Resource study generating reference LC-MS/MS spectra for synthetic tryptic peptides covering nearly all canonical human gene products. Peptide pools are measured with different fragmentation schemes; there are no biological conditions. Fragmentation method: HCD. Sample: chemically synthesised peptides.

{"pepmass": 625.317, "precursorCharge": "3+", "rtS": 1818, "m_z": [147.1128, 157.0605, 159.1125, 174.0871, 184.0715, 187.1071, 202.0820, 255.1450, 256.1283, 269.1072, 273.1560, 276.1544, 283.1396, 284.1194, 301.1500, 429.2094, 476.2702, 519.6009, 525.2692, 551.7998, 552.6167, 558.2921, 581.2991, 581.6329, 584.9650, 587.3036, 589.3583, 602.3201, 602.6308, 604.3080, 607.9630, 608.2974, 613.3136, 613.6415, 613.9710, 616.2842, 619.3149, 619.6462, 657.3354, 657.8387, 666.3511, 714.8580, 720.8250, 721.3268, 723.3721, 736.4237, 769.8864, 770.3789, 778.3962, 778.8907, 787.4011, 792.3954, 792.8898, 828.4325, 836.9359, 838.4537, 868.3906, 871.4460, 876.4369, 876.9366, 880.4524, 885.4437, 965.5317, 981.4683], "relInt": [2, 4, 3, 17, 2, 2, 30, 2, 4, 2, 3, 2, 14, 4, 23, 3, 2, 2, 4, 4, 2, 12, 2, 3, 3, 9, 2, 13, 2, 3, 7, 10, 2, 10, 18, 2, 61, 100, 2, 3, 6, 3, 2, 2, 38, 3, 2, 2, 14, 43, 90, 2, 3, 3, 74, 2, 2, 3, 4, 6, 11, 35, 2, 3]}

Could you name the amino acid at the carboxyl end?
Lysine (K).

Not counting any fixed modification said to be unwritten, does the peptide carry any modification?
No, there is none to report.

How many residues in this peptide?
It has 16 residues.

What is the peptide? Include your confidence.
NSVQNQTHQTFLTVEK (prob. 99%)

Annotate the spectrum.
m/z 147.1128: y1
m/z 159.1125: SV-CO internal
m/z 174.0871: a2
m/z 184.0715: b2-H2O
m/z 187.1071: SV internal
m/z 202.0820: b2
m/z 273.1560: a3
m/z 276.1544: y2
m/z 283.1396: b3-H2O
m/z 301.1500: b3
m/z 429.2094: b4
m/z 476.2702: y4
m/z 525.2692: y13^3+
m/z 551.7998: y9^2+
m/z 558.2921: y14^3+
m/z 587.3036: y15^3+
m/z 589.3583: y5
m/z 602.3201: y10^2+
m/z 619.3149: prec-H2O^3+
m/z 619.6462: prec-NH3^3+
m/z 657.8387: y11-NH3^2+
m/z 666.3511: y11^2+
m/z 714.8580: y12-NH3^2+
m/z 723.3721: y12^2+
m/z 736.4237: y6
m/z 778.3962: y13-H2O^2+
m/z 778.8907: y13-NH3^2+
m/z 787.4011: y13^2+
m/z 836.9359: y14^2+
m/z 871.4460: y15-H2O^2+
m/z 880.4524: y15^2+
m/z 965.5317: y8